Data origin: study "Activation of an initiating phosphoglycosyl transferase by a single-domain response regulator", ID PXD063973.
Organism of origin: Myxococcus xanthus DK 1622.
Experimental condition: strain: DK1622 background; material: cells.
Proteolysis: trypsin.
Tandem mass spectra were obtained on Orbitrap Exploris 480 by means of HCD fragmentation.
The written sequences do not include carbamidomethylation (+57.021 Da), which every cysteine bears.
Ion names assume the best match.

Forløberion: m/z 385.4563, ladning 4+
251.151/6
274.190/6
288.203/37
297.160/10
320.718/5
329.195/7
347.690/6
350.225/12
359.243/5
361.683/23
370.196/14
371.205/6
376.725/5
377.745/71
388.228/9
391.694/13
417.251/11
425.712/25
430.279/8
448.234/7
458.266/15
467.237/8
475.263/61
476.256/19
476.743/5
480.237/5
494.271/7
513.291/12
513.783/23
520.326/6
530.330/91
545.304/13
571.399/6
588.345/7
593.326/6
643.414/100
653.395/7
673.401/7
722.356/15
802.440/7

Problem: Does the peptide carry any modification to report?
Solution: No, none to report.

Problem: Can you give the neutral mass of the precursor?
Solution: In daltons, 1537.796, from (m/z − 1.00728) × 4.

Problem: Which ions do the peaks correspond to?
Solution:
y2	274.190
b5++	297.160
b6++	361.683
y3-NH3	371.205
y3	388.228
b7++	425.712
b8-H2O++	467.237
y4	475.263
b4	480.237
y5	588.345
b5	593.326
b6	722.356

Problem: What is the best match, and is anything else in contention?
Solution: HRADLEQTLSNVR
Assignment confidence: 0.99
Looks chimeric with: LQIEKDALAR, 3+, precursor 386.23. Ions: y3 359.243, y4 430.279, y5 545.304, y6 673.401, y7 802.440